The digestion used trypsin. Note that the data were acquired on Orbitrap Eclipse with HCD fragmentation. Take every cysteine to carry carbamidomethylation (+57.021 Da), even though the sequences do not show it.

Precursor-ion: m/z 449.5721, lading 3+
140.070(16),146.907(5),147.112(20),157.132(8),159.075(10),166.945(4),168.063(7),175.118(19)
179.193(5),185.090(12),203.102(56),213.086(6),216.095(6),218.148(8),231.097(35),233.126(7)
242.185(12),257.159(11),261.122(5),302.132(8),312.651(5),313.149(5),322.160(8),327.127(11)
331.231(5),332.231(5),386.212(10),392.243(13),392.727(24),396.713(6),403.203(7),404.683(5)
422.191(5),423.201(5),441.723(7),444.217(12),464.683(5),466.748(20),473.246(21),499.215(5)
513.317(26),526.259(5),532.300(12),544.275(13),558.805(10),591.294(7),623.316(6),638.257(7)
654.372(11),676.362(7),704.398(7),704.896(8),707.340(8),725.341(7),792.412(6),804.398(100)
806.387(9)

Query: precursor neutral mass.
With 1.00728 as the proton mass, (m/z − 1.00728) × 3 = 1345.694 Da.

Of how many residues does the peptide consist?
Residue count: 13.

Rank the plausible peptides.
TEALKPYASGGPR (prob. 99%)

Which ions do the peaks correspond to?
* 159.075 = int(AS)
* 175.118 = y1
* 203.102 = a2
* 213.086 = b2-H2O
* 216.095 = int(ASG)
* 231.097 = b2
* 233.126 = int(PY-CO)
* 242.185 = int(LK)
* 261.122 = int(PY)
* 302.132 = b3
* 386.212 = y4
* 466.748 = y9++
* 473.246 = y5
* 526.259 = y6-H2O
* 544.275 = y6
* 558.805 = y11++
* 623.316 = y12++
* 707.340 = y7
* 804.398 = y8